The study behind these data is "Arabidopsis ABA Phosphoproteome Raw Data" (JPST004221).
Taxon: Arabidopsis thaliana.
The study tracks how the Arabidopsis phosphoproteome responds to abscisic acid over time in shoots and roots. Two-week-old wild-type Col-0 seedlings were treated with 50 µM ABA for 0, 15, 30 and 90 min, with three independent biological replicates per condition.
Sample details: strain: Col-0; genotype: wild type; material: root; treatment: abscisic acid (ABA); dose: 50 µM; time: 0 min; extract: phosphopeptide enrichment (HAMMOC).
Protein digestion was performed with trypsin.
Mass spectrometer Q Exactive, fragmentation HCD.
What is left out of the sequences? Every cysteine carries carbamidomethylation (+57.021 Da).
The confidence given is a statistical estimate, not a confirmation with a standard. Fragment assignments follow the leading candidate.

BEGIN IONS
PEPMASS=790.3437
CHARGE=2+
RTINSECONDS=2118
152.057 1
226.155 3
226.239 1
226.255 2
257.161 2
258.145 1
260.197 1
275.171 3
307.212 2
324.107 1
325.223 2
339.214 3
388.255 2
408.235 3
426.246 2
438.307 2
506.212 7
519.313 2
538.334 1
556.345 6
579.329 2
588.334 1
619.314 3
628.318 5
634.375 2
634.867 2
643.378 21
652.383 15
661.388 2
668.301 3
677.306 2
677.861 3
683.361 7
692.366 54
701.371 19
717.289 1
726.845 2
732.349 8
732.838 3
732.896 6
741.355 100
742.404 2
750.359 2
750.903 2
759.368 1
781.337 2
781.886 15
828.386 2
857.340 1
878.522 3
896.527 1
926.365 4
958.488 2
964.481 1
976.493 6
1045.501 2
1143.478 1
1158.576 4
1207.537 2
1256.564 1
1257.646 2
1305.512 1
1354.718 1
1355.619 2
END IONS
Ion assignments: 275.171 -> y2 | 388.255 -> y3 | 556.345 -> y5 | 976.493 -> y8 | 1256.564 -> y10 | 324.107 -> b2 | 857.340 -> b6 | 1305.512 -> b10 | 717.289 -> b11^2 | 257.161 -> y2-18 | 258.145 -> y2-17 | 878.522 -> y8-98 | 958.488 -> y8-18 | 339.214 -> b3-98 | 506.212 -> b4-98 | 759.368 -> b6-98 | 926.365 -> b7-98 | 1207.537 -> b10-98 | 668.301 -> b11-98^2 | 741.355 -> precursor-98^2 | 781.337 -> precursor-18^2
Proposed peptide: RS(+79.97)LS(+79.97)PRS(+79.97)PALQK - good
Formula: C57H105N20O26P3 | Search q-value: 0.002 | From protein: Serine/arginine-rich splicing factor SC35 (SC35, Q9FMG4) | Species: Arabidopsis thaliana | Precursor neutral mass: 1578.673 Da | Order not shown by the fragments: R1-S2, L3-S4, P5-R6, P8-A9